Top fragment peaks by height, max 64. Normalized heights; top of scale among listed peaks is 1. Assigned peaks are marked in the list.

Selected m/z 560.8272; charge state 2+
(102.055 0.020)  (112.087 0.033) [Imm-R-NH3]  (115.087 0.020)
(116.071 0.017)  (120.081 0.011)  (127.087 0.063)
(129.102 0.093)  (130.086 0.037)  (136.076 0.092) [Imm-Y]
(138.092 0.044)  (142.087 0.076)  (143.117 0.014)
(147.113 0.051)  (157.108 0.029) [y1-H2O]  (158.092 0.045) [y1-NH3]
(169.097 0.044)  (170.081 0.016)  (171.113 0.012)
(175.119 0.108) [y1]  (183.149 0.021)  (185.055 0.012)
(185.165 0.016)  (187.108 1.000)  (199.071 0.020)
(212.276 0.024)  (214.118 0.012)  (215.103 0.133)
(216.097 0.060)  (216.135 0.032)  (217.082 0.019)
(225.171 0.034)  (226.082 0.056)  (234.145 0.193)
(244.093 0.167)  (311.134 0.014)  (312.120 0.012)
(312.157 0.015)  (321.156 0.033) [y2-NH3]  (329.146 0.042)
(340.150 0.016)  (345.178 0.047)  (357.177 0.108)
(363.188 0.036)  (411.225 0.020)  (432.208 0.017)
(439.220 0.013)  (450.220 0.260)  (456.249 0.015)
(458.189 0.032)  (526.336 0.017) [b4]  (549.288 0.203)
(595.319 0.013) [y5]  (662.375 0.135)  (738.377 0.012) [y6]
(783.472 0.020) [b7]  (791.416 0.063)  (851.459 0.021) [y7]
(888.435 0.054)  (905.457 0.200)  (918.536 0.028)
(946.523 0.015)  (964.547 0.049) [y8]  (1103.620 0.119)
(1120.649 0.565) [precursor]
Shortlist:
  RLIE[+14.0157]IGSYR [40%]
  none of these [60%]
Measured neutral mass: 1119.640 Da

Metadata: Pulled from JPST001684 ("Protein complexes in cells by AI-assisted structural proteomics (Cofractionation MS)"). Organism: Bacillus subtilis subsp. subtilis str. 168. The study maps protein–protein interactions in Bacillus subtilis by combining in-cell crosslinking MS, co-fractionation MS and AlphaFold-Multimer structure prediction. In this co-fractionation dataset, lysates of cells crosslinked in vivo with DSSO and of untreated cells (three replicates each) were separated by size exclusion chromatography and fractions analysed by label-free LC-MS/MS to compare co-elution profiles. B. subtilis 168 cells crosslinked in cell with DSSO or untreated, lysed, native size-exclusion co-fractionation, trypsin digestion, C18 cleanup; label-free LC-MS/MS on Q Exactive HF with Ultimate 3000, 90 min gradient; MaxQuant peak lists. The sample: strain: 168. Peptides were generated by digestion with trypsin.